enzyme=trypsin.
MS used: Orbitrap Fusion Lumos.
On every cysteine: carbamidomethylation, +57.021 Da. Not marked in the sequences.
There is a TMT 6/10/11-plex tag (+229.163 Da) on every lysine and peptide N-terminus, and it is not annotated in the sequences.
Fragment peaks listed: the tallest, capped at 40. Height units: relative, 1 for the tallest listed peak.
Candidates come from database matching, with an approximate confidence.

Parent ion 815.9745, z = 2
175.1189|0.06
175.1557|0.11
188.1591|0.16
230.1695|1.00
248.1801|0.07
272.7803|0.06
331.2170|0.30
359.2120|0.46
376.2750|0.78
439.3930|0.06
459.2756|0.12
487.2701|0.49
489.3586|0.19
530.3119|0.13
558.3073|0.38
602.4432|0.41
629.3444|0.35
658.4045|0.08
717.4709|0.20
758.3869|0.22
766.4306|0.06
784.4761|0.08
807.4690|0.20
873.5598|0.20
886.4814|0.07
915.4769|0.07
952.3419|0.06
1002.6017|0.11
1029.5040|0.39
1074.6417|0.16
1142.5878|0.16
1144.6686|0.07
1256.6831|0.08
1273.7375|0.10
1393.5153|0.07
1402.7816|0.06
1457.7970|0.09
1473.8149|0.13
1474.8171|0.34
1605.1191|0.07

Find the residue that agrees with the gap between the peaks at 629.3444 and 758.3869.
The residue mass of glutamate (E) is 129.0426, which matches the gap of 129.0425.

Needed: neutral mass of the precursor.
1629.934 Da [(m/z − 1.00728) × 2].

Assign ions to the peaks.
376.2750  y1
489.3586  y2
602.4432  y3
717.4709  y4
873.5598  y6
1002.6017  y7
1144.6686  y9
359.2120  b1
487.2701  b2
558.3073  b3
629.3444  b4
758.3869  b5
1029.5040  b8
1142.5878  b9
331.2170  a1
459.2756  a2
530.3119  a3
230.1695  whole tag

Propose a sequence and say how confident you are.
EQAAEGVDLIK (prob. 99%)

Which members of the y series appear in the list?
y1, y2, y3, y4, y6, y7 and y9.

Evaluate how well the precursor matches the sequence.
Since the calculated m/z is 815.9744, the error works out to +0.1 ppm.